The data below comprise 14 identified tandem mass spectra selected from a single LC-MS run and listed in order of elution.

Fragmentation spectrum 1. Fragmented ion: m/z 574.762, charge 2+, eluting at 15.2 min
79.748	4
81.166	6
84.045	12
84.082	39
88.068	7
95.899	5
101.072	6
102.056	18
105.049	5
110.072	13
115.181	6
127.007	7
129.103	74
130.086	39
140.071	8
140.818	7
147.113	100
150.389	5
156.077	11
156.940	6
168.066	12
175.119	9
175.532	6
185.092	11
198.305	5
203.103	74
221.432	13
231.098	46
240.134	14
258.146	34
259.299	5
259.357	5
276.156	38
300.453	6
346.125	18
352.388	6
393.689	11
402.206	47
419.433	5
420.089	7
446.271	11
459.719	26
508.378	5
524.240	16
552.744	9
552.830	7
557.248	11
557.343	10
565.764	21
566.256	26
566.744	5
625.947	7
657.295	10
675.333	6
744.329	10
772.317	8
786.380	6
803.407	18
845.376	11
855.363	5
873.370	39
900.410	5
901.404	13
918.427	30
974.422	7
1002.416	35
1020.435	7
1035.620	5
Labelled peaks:
147.11  y1
276.16  y2
803.41  y6
402.21  y6^2
918.43  y7
459.72  y7^2
524.24  y8^2
231.10  b2
346.13  b3
744.33  b6
873.37  b7
1002.42  b8
129.10  y1-H2O
130.09  y1-NH3
258.15  y2-H2O
786.38  y6-NH3
393.69  y6-NH3^2
901.40  y7-NH3
855.36  b7-H2O
203.10  a2
845.38  a7
974.42  a8
565.76  p-H2O^2
566.26  p-NH3^2
84.05  E-H2O immonium
84.08  K-NH3 immonium
101.07  Q immonium
102.06  E immonium
Sequences that fit:
* TEDQRNEEK [99%]
Share of listed intensity explained: 73%

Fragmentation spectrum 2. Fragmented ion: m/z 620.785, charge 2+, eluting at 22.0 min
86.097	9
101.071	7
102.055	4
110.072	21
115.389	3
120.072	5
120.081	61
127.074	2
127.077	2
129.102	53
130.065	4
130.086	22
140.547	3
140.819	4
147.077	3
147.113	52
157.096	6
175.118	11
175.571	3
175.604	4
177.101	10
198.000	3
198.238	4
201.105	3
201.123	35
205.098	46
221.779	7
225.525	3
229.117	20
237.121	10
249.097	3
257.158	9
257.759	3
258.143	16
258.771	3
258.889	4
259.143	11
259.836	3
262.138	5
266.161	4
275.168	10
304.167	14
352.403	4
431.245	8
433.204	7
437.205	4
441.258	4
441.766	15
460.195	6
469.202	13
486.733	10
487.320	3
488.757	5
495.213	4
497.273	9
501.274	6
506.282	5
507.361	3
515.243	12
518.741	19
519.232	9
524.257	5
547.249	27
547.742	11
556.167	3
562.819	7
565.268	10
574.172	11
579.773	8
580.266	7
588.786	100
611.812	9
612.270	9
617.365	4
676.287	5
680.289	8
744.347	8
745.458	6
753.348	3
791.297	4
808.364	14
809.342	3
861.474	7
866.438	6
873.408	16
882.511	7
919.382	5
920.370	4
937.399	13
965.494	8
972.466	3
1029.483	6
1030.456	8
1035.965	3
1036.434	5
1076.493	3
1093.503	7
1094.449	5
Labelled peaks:
147.11  y1
262.14  y2
565.27  y4
808.36  y6
937.40  y7
469.20  y7^2
518.74  y8^2
1093.50  y9
547.25  y9^2
205.10  b2
304.17  b3
433.20  b4
676.29  b6
1094.45  b9
547.74  b9^2
129.10  y1-H2O
130.09  y1-NH3
501.27  y4-CH4SO
873.41  y7-CH4SO
919.38  y7-H2O
920.37  y7-NH3
437.21  y7-CH4SO^2
460.20  y7-H2O^2
972.47  y8-CH4SO
1030.46  b9-CH4SO
177.10  a2
588.79  p-CH4SO^2
612.27  p-NH3^2
101.07  Q immonium
102.06  E immonium
120.08  F immonium
Sequences that fit:
* FGVEQDRM[+15.9949]DK [99%]
Share of listed intensity explained: 55%

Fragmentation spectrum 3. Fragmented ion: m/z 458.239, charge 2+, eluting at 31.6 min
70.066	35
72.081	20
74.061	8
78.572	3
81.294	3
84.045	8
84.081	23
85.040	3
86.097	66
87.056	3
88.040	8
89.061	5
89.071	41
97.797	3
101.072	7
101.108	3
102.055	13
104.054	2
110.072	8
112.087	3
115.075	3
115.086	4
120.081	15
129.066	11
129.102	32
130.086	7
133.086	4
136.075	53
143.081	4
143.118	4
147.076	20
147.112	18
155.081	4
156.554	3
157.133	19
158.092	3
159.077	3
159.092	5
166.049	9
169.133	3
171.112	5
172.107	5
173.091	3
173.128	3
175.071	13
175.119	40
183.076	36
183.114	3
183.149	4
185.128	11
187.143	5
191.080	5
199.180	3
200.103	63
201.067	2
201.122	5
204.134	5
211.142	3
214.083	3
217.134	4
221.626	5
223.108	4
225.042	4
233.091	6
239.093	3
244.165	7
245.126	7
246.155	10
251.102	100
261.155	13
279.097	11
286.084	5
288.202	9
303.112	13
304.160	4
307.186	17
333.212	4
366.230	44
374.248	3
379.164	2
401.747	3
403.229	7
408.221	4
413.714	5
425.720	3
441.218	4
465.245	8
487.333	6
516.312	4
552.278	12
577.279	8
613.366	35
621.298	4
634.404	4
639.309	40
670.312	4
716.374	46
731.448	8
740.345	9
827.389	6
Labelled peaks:
175.12  y1
304.16  y2
403.23  y3
516.31  y4
613.37  y5
307.19  y5^2
716.37  y6
200.10  b2
303.11  b3
158.09  y1-NH3
413.71  y7-H2O^2
183.08  b2-NH3
286.08  b3-NH3
172.11  a2
70.07  P immonium
72.08  V immonium
84.05  E-H2O immonium
86.10  L/I immonium
101.07  Q immonium
102.06  E immonium
112.09  R-NH3 immonium
Sequences that fit:
* AQCPIVER [99%]
Share of listed intensity explained: 36%
Probable second peptide in the scan: DYSSGFGGK (2+), giving y1 147.11, y2 204.13, y3 261.16, b2 279.10, y4 408.22, y5 465.25, y6 552.28, y7 639.31

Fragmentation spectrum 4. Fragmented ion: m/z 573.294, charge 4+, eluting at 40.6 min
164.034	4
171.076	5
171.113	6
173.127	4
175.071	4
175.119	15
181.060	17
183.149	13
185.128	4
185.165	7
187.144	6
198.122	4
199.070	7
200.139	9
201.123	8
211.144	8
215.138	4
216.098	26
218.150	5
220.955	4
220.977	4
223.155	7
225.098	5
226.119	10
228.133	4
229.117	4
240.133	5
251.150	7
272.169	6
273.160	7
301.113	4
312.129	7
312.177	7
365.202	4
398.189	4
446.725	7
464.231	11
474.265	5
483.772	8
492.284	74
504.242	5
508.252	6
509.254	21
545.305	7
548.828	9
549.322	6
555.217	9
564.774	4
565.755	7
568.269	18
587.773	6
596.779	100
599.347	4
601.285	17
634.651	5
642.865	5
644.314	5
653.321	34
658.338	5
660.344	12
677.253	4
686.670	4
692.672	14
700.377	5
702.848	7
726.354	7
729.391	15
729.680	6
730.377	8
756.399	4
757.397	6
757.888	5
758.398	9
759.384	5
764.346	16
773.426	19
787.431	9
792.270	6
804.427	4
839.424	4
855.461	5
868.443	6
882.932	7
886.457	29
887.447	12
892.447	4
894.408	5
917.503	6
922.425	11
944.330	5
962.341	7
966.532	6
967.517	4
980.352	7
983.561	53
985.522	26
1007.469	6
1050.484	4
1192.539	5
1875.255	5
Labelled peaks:
175.12  y1
464.23  y4
601.29  y5
764.35  y6
892.45  y7
446.73  y7^2
1007.47  y8
504.24  y8^2
568.27  y10^2
1192.54  y11
596.78  y11^2
398.19  y11^3
653.32  y12^2
702.85  y13^2
726.35  y20^3
171.11  b2
658.34  b6
757.40  b7
886.46  b8
985.52  b9
587.77  y11-H2O^2
644.31  y12-H2O^2
868.44  b8-H2O
967.52  b9-H2O
228.13  internal-IGG
301.11  internal-GGAD
Sequences that fit:
* LGTEKEVEVIGGADKYHSVCR [99%]
Share of listed intensity explained: 36%

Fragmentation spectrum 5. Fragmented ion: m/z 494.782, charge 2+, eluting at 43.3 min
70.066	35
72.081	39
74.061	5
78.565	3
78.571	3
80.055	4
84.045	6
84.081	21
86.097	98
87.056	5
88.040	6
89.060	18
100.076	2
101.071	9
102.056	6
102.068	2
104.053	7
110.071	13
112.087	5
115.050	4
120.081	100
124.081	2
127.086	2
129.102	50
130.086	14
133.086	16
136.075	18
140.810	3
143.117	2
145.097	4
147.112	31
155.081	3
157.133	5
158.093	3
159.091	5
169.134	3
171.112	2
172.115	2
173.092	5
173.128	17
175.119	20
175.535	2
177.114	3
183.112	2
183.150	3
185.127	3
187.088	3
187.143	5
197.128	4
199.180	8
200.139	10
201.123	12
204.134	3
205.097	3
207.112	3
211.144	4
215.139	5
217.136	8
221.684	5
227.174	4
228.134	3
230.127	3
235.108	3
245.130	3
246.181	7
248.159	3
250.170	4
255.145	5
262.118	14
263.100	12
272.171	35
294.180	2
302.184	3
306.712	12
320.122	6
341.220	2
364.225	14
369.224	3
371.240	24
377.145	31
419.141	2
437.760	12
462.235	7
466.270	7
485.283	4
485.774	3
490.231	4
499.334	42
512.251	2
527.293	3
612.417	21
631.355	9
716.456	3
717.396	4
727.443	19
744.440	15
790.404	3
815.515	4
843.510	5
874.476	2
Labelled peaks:
175.12  y1
272.17  y2
371.24  y3
499.33  y4
250.17  y4^2
612.42  y5
306.71  y5^2
727.44  y6
364.23  y6^2
437.76  y7^2
466.27  y8^2
115.05  b2
262.12  b3
377.15  b4
490.23  b5
717.40  b7
158.09  y1-NH3
255.15  y2-NH3
87.06  a2
462.24  a5
485.77  p-H2O^2
169.13  internal-VP-CO
197.13  internal-VP
205.10  internal-GF
235.11  internal-FD-CO
263.10  internal-FD
320.12  internal-GFD
70.07  P immonium
72.08  V immonium
84.08  K-NH3 immonium
86.10  L/I immonium
88.04  D immonium
112.09  R-NH3 immonium
120.08  F immonium
Sequences that fit:
* GGFDIKVPR [99%]
Share of listed intensity explained: 60%

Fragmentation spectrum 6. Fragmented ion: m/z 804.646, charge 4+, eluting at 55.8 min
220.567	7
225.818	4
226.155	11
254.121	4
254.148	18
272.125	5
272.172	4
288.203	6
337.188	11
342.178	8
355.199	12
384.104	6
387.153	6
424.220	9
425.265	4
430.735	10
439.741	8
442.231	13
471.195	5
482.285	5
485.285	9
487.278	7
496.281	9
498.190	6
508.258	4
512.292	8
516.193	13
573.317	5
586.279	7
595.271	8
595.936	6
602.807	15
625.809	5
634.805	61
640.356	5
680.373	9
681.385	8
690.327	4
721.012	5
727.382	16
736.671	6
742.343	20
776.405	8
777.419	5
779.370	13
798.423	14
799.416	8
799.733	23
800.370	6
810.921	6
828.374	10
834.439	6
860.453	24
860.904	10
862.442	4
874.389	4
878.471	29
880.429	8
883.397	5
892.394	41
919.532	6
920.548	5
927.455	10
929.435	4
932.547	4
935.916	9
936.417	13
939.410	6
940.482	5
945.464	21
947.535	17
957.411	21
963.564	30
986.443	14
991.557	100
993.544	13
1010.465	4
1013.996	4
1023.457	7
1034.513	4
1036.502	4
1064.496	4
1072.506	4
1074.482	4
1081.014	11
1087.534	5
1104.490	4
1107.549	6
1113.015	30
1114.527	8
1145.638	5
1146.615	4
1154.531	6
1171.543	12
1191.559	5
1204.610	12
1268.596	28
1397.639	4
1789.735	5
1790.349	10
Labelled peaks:
288.20  y2
425.27  y3
512.29  y4
640.36  y5
727.38  y6
798.42  y7
927.46  y8
1074.48  y9
1171.54  y10
586.28  y10^2
1268.60  y11
634.81  y11^2
1397.64  y12
800.37  y14^2
892.39  y16^2
595.27  y16^3
935.92  y17^2
986.44  y18^2
1064.50  y20^2
1113.02  y21^2
742.34  y21^3
680.37  b6
777.42  b7
878.47  b8
439.74  b8^2
991.56  b9
496.28  b9^2
1145.64  b11
573.32  b11^2
1107.55  y10-CH4SO
1154.53  y10-NH3
1204.61  y11-CH4SO
602.81  y11-CH4SO^2
625.81  y11-H2O^2
690.33  y12-H2O^2
883.40  y16-H2O^2
1081.01  y21-CH4SO^2
1104.49  y21-NH3^2
860.45  b8-H2O
430.74  b8-H2O^2
487.28  b9-H2O^2
1014.00  b20-H2O^2
963.56  a9
254.15  internal-PGV
272.13  internal-SPS
355.20  internal-PGVT
387.15  internal-PSSD
442.23  internal-PGVTS
516.19  internal-PSSDE
936.42  y17^2 M+1
Sequences that fit:
* TPPRDLPTIPGVTSPSSDEPPM[+15.9949]EASQSHLR [99%]
Share of listed intensity explained: 65%

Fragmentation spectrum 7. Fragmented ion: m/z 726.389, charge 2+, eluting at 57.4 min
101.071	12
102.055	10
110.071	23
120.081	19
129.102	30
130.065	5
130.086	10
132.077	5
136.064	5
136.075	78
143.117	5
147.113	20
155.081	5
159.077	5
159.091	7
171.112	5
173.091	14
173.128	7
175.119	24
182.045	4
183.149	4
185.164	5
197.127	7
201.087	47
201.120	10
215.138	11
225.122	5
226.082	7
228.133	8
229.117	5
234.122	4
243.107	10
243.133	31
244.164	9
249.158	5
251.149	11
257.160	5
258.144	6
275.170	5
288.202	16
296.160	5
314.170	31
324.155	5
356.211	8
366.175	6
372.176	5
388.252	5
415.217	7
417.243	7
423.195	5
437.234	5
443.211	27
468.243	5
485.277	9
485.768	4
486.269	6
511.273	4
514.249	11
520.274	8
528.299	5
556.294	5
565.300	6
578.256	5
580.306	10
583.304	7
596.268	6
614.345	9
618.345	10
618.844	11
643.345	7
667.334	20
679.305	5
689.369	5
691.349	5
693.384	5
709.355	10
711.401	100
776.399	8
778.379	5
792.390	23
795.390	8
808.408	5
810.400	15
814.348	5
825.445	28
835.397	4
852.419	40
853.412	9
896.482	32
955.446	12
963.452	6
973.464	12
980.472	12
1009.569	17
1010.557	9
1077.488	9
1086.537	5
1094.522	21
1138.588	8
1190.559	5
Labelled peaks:
147.11  y1
275.17  y2
388.25  y3
614.35  y5
711.40  y6
825.45  y7
896.48  y8
1009.57  y9
201.09  b2
314.17  b3
443.21  b4
556.29  b5
129.10  y1-H2O
130.09  y1-NH3
257.16  y2-H2O
258.14  y2-NH3
693.38  y6-H2O
808.41  y7-NH3
296.16  b3-H2O
173.09  a2
415.22  a4
528.30  a5
324.16  internal-PPE
372.18  internal-ELE
468.24  internal-PELQ
565.30  internal-PPELQ
101.07  Q immonium
102.06  E immonium
Sequences that fit:
* AELEIANPPELQK [99%]
Share of listed intensity explained: 38%

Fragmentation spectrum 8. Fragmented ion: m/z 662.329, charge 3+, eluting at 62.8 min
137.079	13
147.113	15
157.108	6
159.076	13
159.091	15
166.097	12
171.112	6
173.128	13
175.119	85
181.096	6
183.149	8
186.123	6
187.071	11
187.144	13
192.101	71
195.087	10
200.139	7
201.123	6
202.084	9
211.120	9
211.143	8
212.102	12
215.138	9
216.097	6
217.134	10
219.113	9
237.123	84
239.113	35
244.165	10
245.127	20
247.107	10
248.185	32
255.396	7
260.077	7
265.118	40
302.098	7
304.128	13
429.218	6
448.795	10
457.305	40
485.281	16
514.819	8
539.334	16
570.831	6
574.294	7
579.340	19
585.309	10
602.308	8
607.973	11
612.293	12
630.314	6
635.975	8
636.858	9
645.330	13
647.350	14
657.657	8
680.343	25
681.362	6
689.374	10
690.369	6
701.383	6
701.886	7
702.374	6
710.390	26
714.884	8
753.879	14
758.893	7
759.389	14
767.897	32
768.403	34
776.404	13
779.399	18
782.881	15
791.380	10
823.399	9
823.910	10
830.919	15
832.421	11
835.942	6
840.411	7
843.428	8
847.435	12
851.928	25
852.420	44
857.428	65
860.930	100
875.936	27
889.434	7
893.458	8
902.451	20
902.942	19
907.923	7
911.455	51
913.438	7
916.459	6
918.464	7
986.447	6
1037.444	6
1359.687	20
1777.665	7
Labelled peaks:
175.12  y1
457.31  y7^2
514.82  y8^2
579.34  y9^2
636.86  y10^2
710.39  y11^2
767.90  y12^2
832.42  y13^2
860.93  y14^2
574.29  y14^3
911.46  y15^2
607.97  y15^3
265.12  b2
157.11  y1-H2O
448.80  y7-NH3^2
570.83  y9-NH3^2
701.38  y11-H2O^2
758.89  y12-H2O^2
759.39  y12-NH3^2
823.91  y13-NH3^2
851.93  y14-H2O^2
852.42  y14-NH3^2
902.45  y15-H2O^2
902.94  y15-NH3^2
247.11  b2-H2O
304.13  b3-H2O
237.12  a2
159.08  internal-TG
173.13  internal-TV-CO
187.07  internal-GE
201.12  internal-TV
302.10  internal-GED
701.89  y11-H2O^2 M+1
768.40  y12^2 M+1
Sequences that fit:
* YTGEDFDEDLRTVLRR [99%]
Share of listed intensity explained: 49%

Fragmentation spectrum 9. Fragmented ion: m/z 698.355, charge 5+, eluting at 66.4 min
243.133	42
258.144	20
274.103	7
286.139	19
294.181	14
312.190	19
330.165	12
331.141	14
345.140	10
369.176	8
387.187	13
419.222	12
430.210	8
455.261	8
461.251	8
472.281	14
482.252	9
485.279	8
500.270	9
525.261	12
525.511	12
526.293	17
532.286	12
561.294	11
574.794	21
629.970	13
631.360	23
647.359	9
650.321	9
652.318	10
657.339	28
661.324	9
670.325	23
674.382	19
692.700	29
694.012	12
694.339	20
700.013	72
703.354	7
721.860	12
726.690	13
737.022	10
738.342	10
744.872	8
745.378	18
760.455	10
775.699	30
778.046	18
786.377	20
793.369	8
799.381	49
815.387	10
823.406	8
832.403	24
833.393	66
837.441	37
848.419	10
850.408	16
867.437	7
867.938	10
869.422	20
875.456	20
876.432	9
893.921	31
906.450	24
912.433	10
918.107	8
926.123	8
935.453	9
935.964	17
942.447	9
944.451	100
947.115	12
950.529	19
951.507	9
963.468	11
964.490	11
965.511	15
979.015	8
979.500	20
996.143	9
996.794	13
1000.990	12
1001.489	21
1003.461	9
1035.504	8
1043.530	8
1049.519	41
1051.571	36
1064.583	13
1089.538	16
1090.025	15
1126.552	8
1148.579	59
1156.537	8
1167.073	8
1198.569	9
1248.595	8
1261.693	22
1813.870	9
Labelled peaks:
461.25  y3
532.29  y4
661.32  y5
657.34  y10^2
721.86  y11^2
786.38  y12^2
850.41  y13^2
893.92  y14^2
944.45  y15^2
629.97  y15^3
1000.99  y16^2
1049.52  y17^2
700.01  y17^3
243.13  b2
760.46  b6
1148.58  b10
574.79  b10^2
258.14  y2-NH3
935.45  y15-H2O^2
274.10  internal-DSA
294.18  internal-PIT-H2O
312.19  internal-PIT
345.14  internal-SQE
387.19  internal-IDSA
1001.49  y16^2 M+1
Sequences that fit:
* LEIKYIDSADLEPITSQEEPVRYHEAWQK [99%]
Share of listed intensity explained: 36%
Probable second peptide in the scan: HSQFIGYPITLYLEKER (3+), giving y4 561.29, b6 670.33, y5 674.38, b7 833.39, y6 837.44, y7 950.53, b9 1043.53, y8 1051.57

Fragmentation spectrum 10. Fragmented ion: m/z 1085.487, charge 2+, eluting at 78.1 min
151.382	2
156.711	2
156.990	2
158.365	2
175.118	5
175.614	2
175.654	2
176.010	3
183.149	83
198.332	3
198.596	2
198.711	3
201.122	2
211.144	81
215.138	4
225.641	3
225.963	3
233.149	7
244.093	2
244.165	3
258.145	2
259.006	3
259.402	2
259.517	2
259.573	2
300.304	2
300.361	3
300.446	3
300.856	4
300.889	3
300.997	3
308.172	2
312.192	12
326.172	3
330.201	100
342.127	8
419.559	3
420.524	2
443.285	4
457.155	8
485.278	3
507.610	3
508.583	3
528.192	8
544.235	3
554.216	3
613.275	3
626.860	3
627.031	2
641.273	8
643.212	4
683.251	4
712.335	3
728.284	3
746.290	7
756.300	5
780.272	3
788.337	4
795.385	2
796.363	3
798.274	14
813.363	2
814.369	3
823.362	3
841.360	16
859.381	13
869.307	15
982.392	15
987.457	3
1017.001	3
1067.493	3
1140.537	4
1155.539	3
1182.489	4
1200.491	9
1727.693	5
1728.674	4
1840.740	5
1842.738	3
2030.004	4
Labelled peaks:
233.15  y2
330.20  y3
443.29  y4
544.24  b7
746.29  b9
859.38  b10
1200.49  b13
1727.69  b18
1840.74  b19
215.14  y2-H2O
312.19  y3-H2O
1067.49  y10-H2O
728.28  b9-H2O
841.36  b10-H2O
1182.49  b13-H2O
244.09  internal-GEG
326.17  internal-DLP
342.13  internal-PED
457.16  internal-EDPD
528.19  internal-PDEDA
641.27  internal-PDEDAI
683.25  internal-PEDPDE
Sequences that fit:
* ATGEGGASDLPEDPDEDAIPIT [90%]
Share of listed intensity explained: 40%

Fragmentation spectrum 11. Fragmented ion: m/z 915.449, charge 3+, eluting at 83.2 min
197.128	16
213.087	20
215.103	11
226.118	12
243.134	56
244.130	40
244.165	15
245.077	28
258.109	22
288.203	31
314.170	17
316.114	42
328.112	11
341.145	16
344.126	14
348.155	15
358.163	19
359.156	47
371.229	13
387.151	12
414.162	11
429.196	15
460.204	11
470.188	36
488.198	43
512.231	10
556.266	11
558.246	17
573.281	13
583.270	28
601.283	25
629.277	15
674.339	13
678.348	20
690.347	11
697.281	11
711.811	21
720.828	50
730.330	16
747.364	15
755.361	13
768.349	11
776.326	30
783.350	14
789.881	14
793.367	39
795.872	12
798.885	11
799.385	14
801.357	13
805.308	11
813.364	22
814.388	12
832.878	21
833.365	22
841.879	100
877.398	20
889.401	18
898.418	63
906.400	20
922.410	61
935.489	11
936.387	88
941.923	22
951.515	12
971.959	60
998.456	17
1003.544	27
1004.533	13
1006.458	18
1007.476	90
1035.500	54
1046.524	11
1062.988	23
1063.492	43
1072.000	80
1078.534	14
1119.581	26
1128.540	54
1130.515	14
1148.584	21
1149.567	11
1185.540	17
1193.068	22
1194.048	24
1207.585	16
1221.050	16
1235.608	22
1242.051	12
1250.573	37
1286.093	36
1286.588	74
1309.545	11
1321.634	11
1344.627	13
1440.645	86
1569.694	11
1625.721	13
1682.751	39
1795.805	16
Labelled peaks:
288.20  y2
678.35  y6
793.37  y7
922.41  y8
1035.50  y9
1148.58  y10
1235.61  y11
371.23  b3
1003.54  b8
755.36  b12^2
798.89  b13^2
789.88  b13-H2O^2
799.39  b13^2 M+1
Sequences that fit:
* KEIEKFLDPDMYSLLEDSTSDLR [90%]
Share of listed intensity explained: 13%
Probable second peptide in the scan: TAADELEAFLGGGAPGGRHPGGGDYEEL (3+), giving b3 244.13, b4 359.16, b5 488.20, b6 601.28, b7 730.33, b8 801.36, y14 1440.65, y17 1625.72, y18 1682.75

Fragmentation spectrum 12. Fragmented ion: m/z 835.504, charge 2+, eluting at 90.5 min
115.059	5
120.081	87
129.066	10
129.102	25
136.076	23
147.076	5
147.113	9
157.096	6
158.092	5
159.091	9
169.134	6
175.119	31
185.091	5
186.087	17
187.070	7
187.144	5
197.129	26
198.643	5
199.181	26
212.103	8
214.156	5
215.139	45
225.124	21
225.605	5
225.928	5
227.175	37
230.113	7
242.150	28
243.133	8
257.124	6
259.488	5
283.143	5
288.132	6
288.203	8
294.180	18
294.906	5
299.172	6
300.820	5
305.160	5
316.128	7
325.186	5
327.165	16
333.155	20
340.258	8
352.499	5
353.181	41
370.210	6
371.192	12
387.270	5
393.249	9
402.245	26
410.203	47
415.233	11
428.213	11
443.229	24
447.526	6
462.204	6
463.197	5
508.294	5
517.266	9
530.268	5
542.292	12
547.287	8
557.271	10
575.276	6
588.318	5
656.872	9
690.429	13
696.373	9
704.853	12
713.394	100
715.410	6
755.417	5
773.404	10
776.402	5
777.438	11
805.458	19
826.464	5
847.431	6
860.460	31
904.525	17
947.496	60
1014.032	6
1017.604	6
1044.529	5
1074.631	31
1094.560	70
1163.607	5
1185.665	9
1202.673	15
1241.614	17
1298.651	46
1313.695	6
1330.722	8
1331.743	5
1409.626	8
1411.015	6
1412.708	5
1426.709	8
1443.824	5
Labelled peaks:
175.12  y1
387.27  y3
690.43  y6
805.46  y7
904.53  y8
1017.60  y9
1074.63  y10
1202.67  y11
1330.72  y12
1443.82  y13
227.18  b2
340.26  b3
158.09  y1-NH3
1185.67  y11-NH3
1313.70  y12-NH3
656.87  y12-H2O^2
199.18  a2
299.17  internal-QGL
370.21  internal-IQQ
120.08  F immonium
Sequences that fit:
* LIIQQGLVDGVFLVR [99%]
Share of listed intensity explained: 24%
Probable second peptide in the scan: EIQGFFSFPVDNLR (2+), giving b2 243.13, y2 288.20, b3 371.19, y3 402.25, b4 428.21, b5 575.28, y6 713.39, y7 860.46, y8 947.50, y9 1094.56, y11 1298.65, y12 1426.71

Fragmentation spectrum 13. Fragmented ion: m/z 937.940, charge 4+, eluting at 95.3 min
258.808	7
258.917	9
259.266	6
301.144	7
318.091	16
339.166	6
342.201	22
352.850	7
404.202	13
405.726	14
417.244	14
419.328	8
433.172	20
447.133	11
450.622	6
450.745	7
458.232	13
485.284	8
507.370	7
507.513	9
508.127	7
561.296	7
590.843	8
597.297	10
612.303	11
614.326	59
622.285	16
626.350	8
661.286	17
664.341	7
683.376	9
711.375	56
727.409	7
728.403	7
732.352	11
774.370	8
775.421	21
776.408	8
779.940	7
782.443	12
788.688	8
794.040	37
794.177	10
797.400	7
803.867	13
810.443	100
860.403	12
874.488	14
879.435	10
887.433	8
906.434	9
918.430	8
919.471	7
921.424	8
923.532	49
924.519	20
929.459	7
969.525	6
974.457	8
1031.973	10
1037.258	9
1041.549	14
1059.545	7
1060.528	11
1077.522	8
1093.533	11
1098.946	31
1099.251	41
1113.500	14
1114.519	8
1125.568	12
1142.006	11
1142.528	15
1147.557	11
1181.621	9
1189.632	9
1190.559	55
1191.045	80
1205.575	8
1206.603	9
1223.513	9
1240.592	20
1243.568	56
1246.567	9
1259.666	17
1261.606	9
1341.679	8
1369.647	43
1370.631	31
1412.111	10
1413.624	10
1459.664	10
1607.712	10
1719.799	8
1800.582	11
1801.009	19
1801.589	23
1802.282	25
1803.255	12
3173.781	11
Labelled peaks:
417.24  y3
732.35  y6
1243.57  y10
622.29  y10^2
1459.66  y12
803.87  y13^2
1719.80  y14
860.40  y14^2
974.46  y16^2
1031.97  y17^2
1113.50  y18^2
1142.01  y19^2
1190.56  y20^2
794.04  y20^3
1413.62  y24^2
458.23  b4
612.30  b6
711.38  b7
810.44  b8
405.73  b8^2
923.53  b9
1125.57  b11
1369.65  b13
1246.57  y21-NH3^2
683.38  a7
318.09  internal-SDD
342.20  internal-LDL
433.17  internal-PGYD
447.13  internal-SDDE
Sequences that fit:
* [+42.0106]-ATRSPGVVISDDEPGYDLDLFCIPNHYAEDLER [99%]
Share of listed intensity explained: 42%

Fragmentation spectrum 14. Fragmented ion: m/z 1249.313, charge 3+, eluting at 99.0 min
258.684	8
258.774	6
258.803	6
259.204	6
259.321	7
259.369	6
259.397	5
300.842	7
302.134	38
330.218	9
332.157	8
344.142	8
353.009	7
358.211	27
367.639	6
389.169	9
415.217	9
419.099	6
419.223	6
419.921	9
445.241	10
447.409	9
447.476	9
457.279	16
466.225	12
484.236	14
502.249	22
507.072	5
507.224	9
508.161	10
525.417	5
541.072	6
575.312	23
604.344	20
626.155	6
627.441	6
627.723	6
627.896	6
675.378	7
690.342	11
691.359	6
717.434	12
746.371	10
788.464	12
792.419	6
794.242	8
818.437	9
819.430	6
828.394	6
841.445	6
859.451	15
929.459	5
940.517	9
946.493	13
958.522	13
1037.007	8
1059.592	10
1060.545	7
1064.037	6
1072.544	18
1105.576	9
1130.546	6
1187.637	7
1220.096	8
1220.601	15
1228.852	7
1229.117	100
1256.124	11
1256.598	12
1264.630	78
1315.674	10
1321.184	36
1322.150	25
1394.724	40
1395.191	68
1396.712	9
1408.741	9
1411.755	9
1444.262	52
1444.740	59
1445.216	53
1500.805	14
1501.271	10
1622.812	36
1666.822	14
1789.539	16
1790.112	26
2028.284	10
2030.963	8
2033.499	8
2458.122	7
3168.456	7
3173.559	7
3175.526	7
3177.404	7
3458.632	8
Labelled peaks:
575.31  y5
690.34  y6
818.44  y7
946.49  y8
1059.59  y9
1187.64  y10
1315.67  y11
1072.54  y19^2
1229.12  y22^2
1264.63  y23^2
1321.18  y24^2
1394.72  y25^2
1444.26  y26^2
1500.81  y27^2
302.13  b3
415.22  b4
502.25  b5
746.37  b7
859.45  b8
958.52  b9
1105.58  b10
929.46  y8-NH3
1411.76  y12-NH3
1064.04  y19-NH3^2
1220.10  y22-H2O^2
1220.60  y22-NH3^2
1256.12  y23-NH3^2
484.24  b5-H2O
841.45  b8-H2O
940.52  b9-H2O
358.21  internal-PFI
445.24  internal-LSPF
457.28  internal-PFIV
717.43  internal-PFIVFI
Sequences that fit:
* TAELSPFIVFIAPTDQGTQTEALQQLQKDSEAIR [99%]
Share of listed intensity explained: 49%

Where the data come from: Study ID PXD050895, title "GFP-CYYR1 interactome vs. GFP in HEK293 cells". The analysed material came from Homo sapiens. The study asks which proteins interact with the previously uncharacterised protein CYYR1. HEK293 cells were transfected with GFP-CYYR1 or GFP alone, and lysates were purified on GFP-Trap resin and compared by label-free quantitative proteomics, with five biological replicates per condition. Proteins were proteolysed with trypsin. MS instrument: Q Exactive HF-X | fragmentation: HCD.